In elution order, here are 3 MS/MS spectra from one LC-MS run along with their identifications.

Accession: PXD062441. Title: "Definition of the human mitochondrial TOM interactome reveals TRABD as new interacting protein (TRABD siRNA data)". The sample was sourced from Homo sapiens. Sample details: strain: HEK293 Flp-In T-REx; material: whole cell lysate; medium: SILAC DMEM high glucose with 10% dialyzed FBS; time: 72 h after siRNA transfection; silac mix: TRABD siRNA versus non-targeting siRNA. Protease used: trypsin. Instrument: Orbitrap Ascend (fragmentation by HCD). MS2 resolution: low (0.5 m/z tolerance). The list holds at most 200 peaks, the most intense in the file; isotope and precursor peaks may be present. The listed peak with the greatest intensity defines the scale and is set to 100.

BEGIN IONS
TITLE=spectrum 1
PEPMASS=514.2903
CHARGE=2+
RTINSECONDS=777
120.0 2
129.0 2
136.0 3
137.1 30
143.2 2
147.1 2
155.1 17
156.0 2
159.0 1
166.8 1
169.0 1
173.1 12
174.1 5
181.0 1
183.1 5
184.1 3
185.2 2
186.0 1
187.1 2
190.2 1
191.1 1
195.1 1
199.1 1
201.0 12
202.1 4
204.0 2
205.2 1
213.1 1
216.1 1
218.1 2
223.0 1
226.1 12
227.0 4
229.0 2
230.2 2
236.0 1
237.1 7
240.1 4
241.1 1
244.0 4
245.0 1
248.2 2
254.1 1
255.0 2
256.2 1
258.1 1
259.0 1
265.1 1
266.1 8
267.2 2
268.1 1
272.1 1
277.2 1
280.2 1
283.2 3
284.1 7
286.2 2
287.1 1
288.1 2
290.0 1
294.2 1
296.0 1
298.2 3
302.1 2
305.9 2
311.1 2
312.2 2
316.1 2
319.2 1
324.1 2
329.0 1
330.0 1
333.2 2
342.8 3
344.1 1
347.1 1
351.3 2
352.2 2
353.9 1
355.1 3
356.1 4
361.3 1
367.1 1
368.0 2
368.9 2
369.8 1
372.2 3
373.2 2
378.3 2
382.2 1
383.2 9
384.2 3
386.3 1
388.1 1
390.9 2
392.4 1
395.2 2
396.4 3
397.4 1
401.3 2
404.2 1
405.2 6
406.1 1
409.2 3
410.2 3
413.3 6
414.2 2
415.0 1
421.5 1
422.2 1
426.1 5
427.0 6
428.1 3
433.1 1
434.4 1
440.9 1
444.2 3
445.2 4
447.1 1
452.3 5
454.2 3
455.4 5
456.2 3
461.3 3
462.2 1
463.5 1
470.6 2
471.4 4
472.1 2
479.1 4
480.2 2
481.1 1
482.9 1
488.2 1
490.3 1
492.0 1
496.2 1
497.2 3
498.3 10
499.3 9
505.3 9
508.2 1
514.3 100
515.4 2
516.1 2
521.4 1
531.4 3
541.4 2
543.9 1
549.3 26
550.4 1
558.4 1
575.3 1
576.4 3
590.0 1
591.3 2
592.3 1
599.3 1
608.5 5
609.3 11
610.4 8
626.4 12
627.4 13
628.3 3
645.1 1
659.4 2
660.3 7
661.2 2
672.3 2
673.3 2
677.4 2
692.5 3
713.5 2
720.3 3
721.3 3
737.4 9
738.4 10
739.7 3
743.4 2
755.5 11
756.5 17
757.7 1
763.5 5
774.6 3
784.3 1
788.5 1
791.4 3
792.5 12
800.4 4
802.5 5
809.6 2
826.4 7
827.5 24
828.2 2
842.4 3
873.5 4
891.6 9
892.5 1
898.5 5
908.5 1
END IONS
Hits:
1) K[+8.0142]VDQPPEAK[+8.0142] 99%
Elemental formula: C32[13C]12H74N8[15N]4O15
Matched intensity: 20%
Bond coverage: 8 of 8
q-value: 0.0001
Organism: Homo sapiens
Assigned peaks:
137.1	y1-H2O
155.1	y1
218.1	b2-H2O
226.1	y2
333.2	b3-H2O
351.3	b3
355.1	y3
452.3	y4
461.3	b4-H2O
462.2	b4-H2O 13C
505.3	prec-H2O++
549.3	y5
550.4	y5 13C
558.4	b5-H2O
659.4	y6-H2O
660.3	y6-NH3
661.2	y6-NH3 13C
677.4	y6
792.5	y7
802.5	b7
873.5	b8
891.6	y8
892.5	y8 13C

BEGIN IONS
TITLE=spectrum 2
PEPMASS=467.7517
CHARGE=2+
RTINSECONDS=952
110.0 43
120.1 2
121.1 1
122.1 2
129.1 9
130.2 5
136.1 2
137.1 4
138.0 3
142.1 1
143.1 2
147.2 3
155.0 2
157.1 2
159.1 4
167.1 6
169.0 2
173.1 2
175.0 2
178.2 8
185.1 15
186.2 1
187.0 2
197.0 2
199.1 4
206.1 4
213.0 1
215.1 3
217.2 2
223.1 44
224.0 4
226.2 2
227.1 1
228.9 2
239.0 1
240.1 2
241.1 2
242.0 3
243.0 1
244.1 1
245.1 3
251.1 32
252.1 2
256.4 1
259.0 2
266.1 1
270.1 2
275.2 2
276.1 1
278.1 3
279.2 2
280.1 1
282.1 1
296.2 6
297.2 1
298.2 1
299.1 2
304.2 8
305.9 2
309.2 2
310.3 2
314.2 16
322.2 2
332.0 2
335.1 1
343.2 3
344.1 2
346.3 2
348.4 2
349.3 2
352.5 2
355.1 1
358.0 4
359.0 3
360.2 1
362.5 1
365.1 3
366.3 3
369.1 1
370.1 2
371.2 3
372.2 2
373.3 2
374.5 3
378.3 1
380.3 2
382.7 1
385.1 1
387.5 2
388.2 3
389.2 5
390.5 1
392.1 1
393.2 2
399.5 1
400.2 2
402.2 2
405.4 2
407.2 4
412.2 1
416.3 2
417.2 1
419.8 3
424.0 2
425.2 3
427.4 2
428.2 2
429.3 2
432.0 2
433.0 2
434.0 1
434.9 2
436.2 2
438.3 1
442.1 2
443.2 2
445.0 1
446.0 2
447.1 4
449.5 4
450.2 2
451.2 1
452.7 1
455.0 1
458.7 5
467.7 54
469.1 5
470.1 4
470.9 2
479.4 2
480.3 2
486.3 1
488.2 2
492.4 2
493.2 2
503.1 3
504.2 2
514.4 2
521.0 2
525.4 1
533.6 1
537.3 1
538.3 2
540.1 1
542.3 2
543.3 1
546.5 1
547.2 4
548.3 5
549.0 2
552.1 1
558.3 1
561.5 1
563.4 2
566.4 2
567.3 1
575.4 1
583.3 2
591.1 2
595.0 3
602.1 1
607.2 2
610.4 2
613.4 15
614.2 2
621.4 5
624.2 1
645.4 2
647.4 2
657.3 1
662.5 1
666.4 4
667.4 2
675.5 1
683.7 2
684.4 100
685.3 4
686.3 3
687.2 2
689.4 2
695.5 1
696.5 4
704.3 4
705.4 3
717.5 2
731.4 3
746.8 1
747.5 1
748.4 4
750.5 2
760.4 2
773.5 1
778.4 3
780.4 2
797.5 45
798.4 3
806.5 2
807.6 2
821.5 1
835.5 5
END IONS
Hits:
1) HLAAVEER[+10.0083] 99%
Elemental formula: C33[13C]6H65N9[15N]4O13
Matched intensity: 39%
Bond coverage: 7 of 7
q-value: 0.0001
Assigned peaks:
185.1	y1
223.1	a2
251.1	b2
296.2	y2-H2O
304.2	b3-H2O
314.2	y2
322.2	b3
425.2	y3-H2O
443.2	y3
542.3	y4
613.4	y5
614.2	y5 13C
621.4	b6
666.4	y6-H2O
667.4	y6-H2O 13C
684.4	y6
685.3	y6 13C
797.5	y7
798.4	y7 13C

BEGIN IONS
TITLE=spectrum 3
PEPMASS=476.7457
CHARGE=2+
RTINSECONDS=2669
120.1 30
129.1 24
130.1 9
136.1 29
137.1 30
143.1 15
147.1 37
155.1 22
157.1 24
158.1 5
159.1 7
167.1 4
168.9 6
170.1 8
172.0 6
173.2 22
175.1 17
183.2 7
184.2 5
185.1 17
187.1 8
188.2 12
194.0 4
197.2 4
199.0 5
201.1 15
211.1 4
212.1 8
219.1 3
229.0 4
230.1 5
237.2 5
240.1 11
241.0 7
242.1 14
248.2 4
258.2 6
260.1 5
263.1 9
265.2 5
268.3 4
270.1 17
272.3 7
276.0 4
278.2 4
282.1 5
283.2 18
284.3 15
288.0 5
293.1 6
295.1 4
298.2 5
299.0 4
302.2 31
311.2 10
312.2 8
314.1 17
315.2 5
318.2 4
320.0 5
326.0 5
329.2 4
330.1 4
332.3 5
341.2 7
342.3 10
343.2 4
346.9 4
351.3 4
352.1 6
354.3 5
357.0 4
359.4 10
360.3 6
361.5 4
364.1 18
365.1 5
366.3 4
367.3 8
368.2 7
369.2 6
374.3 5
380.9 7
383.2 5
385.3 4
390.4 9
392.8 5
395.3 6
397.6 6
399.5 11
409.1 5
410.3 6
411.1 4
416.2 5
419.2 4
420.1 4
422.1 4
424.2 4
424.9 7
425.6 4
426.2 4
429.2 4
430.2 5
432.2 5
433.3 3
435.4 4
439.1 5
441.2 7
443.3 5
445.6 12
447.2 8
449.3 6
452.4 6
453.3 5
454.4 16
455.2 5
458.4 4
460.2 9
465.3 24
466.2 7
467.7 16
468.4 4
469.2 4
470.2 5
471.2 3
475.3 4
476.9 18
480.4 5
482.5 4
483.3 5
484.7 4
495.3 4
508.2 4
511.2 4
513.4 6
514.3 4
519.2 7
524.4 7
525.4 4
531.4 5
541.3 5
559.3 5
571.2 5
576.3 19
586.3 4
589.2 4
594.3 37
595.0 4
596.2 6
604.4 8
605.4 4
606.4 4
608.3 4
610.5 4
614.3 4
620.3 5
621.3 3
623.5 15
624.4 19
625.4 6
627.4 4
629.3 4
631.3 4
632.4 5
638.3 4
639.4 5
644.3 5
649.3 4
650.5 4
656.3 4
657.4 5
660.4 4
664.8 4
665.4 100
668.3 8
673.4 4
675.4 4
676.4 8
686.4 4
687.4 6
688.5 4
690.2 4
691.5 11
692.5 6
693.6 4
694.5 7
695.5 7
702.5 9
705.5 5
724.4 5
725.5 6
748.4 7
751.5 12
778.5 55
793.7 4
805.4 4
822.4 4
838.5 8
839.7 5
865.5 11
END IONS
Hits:
1) SSLAEYFK[+8.0142] 99%
Elemental formula: C38[13C]6H65N7[15N]2O14
Matched intensity: 31%
Bond coverage: 7 of 7
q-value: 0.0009
Organism: Homo sapiens
Assigned peaks:
120.1	immonium F
136.1	immonium Y
137.1	y1-H2O
147.1	a2
155.1	y1
157.1	b2-H2O
175.1	b2
260.1	a3
270.1	b3-H2O
302.2	y2
341.2	b4-H2O
465.3	y3
466.2	y3 13C
467.7	prec-H2O++
576.3	y4-H2O
594.3	y4
665.4	y5
778.5	y6
865.5	y7